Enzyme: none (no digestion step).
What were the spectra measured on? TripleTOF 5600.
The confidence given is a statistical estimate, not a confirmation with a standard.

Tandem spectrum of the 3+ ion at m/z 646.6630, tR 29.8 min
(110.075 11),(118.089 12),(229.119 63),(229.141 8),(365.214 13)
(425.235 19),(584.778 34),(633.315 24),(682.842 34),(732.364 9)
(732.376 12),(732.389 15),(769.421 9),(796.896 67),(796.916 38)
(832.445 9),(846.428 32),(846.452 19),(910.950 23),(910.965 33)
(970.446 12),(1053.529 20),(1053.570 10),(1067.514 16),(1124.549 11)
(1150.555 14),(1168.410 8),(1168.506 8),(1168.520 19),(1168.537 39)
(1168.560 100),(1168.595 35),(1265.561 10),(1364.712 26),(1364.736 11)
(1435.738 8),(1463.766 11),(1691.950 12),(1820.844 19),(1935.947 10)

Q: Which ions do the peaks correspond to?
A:
- 118.089: y1 +V
- 769.421: b6
- 1053.529: b8 +FH
- 1168.560: b9 +D
- 584.778: b9^2
- 633.315: b10^2 +P
- 1364.712: b11 +V
- 682.842: b11^2
- 1463.766: b12 +V
- 732.376: b12^2
- 796.896: b13^2 +E
- 846.428: b14^2 +V
- 1820.844: b15 +E
- 910.950: b15^2
- 229.119: y2-H2O
- 1150.555: b9-H2O
- 1435.738: a12
- 425.235: int. PVVE

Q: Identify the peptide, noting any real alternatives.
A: TPWLRDFHDPVVEVEV
How sure: 0.99

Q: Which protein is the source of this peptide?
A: CMRF35-like molecule 8 (CD300A, Q9UGN4), residues 107 to 122.

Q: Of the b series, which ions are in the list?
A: b6, b8, b9, b10, b11, b12, b13, b14 and b15.

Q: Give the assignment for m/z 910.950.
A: Ion: b15^2. m/z: 910.950. Corresponds to the first 15 residues (TPWLRDFHDPVVEVE), charge 2+.

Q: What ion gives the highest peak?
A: The signal at m/z 1168.560 is annotated b9: the first 9 residues (TPWLRDFHD), charge 1+.